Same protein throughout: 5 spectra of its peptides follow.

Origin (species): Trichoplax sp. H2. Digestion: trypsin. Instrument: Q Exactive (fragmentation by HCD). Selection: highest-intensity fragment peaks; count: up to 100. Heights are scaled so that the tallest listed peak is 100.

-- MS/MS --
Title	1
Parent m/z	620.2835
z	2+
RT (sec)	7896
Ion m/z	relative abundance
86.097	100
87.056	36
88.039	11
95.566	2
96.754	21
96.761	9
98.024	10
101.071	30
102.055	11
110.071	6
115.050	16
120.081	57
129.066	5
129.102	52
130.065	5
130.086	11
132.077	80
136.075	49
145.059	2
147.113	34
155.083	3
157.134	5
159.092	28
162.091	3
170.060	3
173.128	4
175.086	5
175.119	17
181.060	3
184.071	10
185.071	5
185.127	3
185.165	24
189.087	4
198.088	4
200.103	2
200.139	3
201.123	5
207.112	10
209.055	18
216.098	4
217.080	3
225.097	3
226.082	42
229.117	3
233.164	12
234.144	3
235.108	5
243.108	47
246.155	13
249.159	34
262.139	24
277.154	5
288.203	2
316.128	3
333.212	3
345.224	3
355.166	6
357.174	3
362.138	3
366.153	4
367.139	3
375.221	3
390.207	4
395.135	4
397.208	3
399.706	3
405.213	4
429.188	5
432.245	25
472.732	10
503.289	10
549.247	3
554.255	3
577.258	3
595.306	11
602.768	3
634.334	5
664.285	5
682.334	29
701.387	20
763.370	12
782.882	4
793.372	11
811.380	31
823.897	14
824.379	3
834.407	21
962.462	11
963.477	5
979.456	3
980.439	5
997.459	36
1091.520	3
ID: NQWESYGLDK (confidence 0.99)
Identified fragments: imm L/I (86.097) | a1 (87.056) | imm D (88.039) | imm Q (101.071) | imm E (102.055) | y1-H2O (129.102) | y1-NH3 (130.086) | imm Y (136.075) | y1 (147.113) | imm W (159.092) | internal ES-CO (189.087) | internal LD-CO (201.123) | internal ES (217.080) | b2-H2O (225.097) | b2-NH3 (226.082) | internal LD (229.117) | b2 (243.108) | y2 (262.139) | internal WE (316.128) | y3 (375.221) | b3 (429.188) | y4 (432.245) | y9-H2O++ (554.255) | y5 (595.306) | y6 (682.334) | y7-H2O (793.372) | y7 (811.380) | y8-H2O (979.456) | y8-NH3 (980.439) | y8 (997.459)
Likely interfering peptide: YLQAEMASGIR [z=2] - y1 (175.119) | b2 (277.154) | y2 (288.203) | y3 (345.224) | b3 (405.213) | y5 (503.289) | y6 (634.334) | y7 (763.370) | y8 (834.407)

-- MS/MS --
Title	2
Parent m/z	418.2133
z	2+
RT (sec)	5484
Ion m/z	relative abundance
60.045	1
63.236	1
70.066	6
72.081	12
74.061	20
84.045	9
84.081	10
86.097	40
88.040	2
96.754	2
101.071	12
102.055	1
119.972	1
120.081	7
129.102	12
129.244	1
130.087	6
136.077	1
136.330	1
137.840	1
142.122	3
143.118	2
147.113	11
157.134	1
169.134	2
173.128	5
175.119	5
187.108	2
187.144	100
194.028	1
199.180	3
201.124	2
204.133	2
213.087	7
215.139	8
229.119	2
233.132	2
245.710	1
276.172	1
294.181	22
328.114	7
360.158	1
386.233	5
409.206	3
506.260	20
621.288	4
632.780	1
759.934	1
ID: TIDPDFK (confidence 0.99)
Identified fragments: imm P (70.066) | a1 (74.061) | imm K-NH3 (84.081) | imm L/I (86.097) | imm D (88.040) | imm F (120.081) | y1-H2O (129.102) | y1-NH3 (130.087) | y1 (147.113) | a2 (187.144) | internal ID-CO (201.124) | internal DP (213.087) | b2 (215.139) | internal ID (229.119) | y2-H2O (276.172) | y2 (294.181) | internal DPD (328.114) | internal PDF (360.158) | y3 (409.206) | y4 (506.260) | y5 (621.288)

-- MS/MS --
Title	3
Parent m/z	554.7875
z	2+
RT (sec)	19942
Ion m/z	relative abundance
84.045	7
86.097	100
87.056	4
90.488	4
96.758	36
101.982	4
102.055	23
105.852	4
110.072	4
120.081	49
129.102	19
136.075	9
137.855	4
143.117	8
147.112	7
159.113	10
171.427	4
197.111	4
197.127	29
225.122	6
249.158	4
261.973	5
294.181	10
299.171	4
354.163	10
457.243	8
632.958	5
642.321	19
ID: (pyro)-QLELANYFK (confidence 0.99)
Identified fragments: a1 (84.045) | imm L/I (86.097) | imm N (87.056) | imm E (102.055) | imm F (120.081) | y1-H2O (129.102) | imm Y (136.075) | y1 (147.112) | a2 (197.127) | b2 (225.122) | y2 (294.181) | internal LAN (299.171) | b3 (354.163) | y3 (457.243) | y5 (642.321)

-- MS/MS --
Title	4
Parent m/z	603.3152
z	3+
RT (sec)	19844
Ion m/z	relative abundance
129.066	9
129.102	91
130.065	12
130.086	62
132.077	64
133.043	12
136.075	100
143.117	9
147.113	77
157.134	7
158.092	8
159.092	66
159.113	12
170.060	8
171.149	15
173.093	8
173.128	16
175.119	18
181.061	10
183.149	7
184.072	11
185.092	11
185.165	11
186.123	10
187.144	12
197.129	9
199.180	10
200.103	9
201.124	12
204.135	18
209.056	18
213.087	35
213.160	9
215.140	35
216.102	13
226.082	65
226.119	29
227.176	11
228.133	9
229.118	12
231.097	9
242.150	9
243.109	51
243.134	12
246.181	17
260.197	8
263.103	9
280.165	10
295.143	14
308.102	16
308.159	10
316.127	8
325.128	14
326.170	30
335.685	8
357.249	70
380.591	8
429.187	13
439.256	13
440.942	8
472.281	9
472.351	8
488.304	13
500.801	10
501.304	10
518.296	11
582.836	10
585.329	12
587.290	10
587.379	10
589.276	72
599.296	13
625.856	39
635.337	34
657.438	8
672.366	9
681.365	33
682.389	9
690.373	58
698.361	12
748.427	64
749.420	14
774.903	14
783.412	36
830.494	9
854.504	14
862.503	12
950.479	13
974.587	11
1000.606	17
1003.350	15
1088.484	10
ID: NQWESYGLDKVELVK (confidence 0.99)
Identified fragments: y1-H2O (129.102) | y1-NH3 (130.086) | imm Y (136.075) | y1 (147.113) | imm W (159.092) | b2-NH3 (226.082) | b2 (243.109) | y2 (246.181) | b3 (429.187) | y4 (488.304) | y9++ (500.801) | y9++ iso1 (501.304) | y5 (587.379) | y11++ (625.856) | y12-H2O++ (681.365) | y12++ (690.373) | y13-NH3++ (774.903) | y13++ (783.412) | y7 (830.494) | y9 (1000.606)

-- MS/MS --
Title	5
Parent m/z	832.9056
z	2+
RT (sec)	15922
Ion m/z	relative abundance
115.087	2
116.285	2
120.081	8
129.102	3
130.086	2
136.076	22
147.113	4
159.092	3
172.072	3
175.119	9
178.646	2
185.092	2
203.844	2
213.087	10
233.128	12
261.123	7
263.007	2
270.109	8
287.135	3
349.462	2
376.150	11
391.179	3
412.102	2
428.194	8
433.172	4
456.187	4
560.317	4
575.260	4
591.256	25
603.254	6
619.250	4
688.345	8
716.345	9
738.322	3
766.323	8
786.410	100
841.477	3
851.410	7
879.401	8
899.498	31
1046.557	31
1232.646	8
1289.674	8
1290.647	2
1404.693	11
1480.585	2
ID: YPDGWFLPETGVQR (confidence 0.99)
Identified fragments: imm F (120.081) | imm Y (136.076) | imm W (159.092) | y1 (175.119) | internal PD-CO (185.092) | internal PD (213.087) | a2 (233.128) | b2 (261.123) | internal PDG (270.109) | b3 (376.150) | internal GWF (391.179) | b4 (433.172) | internal PDGW (456.187) | y5 (560.317) | a5 (591.256) | internal PDGWF (603.254) | b5 (619.250) | internal PDGWFL (716.345) | a6 (738.322) | b6 (766.323) | y7 (786.410) | a7 (851.410) | b7 (879.401) | y8 (899.498) | y9 (1046.557) | y10 (1232.646) | y11 (1289.674) | y12 (1404.693)

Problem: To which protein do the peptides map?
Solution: glutamate carboxypeptidase II (TRIADDRAFT_64334, B3SAI0, Trichoplax adhaerens).

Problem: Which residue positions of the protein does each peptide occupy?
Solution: QLELANYFK (19-27), NQWESYGLDK (28-37), NQWESYGLDKVELVK (28-42), YPDGWFLPETGVQR (172-185), TIDPDFK (492-498).

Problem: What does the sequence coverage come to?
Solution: Together they cover 45 out of 670 residues (7%).